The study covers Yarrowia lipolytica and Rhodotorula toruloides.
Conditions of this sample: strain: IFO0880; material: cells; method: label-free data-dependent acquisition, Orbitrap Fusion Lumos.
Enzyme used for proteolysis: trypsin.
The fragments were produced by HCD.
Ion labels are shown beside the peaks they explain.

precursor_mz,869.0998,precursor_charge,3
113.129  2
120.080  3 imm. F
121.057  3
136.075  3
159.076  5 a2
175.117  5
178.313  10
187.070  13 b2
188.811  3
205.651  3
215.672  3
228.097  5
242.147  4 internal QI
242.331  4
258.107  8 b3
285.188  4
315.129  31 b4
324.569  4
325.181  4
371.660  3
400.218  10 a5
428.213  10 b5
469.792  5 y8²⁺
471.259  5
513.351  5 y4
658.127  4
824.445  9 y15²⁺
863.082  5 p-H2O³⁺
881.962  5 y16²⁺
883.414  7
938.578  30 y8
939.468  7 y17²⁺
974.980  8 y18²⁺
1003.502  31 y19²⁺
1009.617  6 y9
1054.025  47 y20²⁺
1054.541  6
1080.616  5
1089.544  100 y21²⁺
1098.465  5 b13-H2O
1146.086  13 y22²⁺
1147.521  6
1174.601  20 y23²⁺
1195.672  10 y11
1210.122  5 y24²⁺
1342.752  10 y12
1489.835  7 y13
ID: DAAGIATGADDSAFFDAAPQISPLRK (99%)
Formula: C114H177N31O39
Calculated mass: 2604.2820 Da
Matched intensity: 82%
Bond coverage: 16 of 25
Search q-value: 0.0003